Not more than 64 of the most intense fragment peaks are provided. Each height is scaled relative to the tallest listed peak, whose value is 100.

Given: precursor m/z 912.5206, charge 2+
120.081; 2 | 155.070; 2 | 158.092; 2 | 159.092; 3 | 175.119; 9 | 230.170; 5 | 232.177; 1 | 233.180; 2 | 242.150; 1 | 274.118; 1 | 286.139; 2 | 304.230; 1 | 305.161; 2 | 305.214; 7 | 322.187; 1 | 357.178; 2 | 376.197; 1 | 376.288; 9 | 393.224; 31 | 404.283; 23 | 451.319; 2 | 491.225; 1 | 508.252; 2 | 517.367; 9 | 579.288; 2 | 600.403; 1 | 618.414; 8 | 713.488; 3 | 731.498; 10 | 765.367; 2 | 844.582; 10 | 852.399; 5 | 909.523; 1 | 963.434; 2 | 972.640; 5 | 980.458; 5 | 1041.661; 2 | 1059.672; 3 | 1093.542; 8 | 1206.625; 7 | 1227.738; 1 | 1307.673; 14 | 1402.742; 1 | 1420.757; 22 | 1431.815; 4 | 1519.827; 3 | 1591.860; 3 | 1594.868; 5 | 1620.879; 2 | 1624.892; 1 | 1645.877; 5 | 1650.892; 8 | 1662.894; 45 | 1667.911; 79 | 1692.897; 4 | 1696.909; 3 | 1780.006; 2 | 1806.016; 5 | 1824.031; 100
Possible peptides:
1) [+304.2071]-VLTLIQSWADAFR (high, 99%)
Monoisotopic mass: 1823.0266 Da
Error: +0.0 ppm
Intensity explained: 63%
Protein match: Target of Myb protein 1 (TOM1, A0A9F2QZ17)
Observed mass: 1823.027 Da
Stretches of unproven order: none
Fragment ions: 120.081 (imm. F); 158.092 (y1-NH3); 159.092 (imm. W); 175.119 (y1); 242.150 (int(IQ)); 274.118 (int(SW)); 305.161 (y2-NH3); 305.214 (tag ion); 322.187 (y2); 376.197 (y3-NH3); 376.288 (a1); 393.224 (y3); 404.283 (b1); 491.225 (y4-NH3); 508.252 (y4); 517.367 (b2); 579.288 (y5); 600.403 (b3-H2O); 618.414 (b3); 713.488 (b4-H2O); 731.498 (b4); 765.367 (y6); 844.582 (b5); 852.399 (y7); 963.434 (y8-NH3); 972.640 (b6); 980.458 (y8); 1041.661 (b7-H2O); 1059.672 (b7); 1093.542 (y9); 1206.625 (y10); 1227.738 (b8-H2O); 1307.673 (y11); 1402.742 (y12-H2O); 1420.757 (y12); 1431.815 (b10); 1824.031 (p)

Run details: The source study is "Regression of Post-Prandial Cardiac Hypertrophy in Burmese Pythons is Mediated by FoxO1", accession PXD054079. Species of origin: Python bivittatus. Sample details: material: heart ventricle tissue; mixed: pooled feeding timepoints (TMT multiplex). Protein digestion was performed with trypsin. The measurements were made on Q Exactive HF-X. Fragment peaks have been charge-reduced to 1+ wherever their charge could be determined.